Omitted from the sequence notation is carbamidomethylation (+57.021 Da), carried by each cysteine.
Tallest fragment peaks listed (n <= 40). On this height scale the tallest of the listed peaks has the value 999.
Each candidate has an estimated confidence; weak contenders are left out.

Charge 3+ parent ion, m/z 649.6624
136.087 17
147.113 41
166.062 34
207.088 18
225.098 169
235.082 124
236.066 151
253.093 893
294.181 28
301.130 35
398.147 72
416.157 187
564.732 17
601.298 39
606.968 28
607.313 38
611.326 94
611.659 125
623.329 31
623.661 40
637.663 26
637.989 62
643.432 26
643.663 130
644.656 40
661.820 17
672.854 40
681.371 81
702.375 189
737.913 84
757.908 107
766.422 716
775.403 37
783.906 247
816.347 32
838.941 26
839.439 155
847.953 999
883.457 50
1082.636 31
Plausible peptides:
#1 DHYGIMMYHRNRLIK | 90%
Chemical formula: C86H135N27O21S2 | Calculated monoisotopic mass: 1945.9767 Da | Matched intensity: 78% | Bonds covered: 7 of 14 | Order taken from the database: M6-R10, N11-I14
Assigned peaks: 147.113 is y1, 643.432 is y5, 681.371 is y10 2+, 737.913 is y11 2+, 766.422 is y12 2+, 847.953 is y13 2+, 611.326 is y14 3+, 253.093 is b2, 416.157 is b3, 1082.636 is y8-NH3, 672.854 is y10-NH3 2+, 757.908 is y12-NH3 2+, 839.439 is y13-NH3 2+, 235.082 is b2-H2O, 398.147 is b3-H2O, 225.098 is a2, 643.663 is parent-H2O 3+, 301.130 is int. HY, 611.659 is y14 3+ 13C

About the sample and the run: Material from Homo sapiens was analysed. Recorded for this sample: strain: U2OS; treatment: hydroxyurea; time: 24 h; extract: His10-SUMO-2 conjugate purification (denaturing). Digestion protease: trypsin. The experiment used HCD for fragmentation.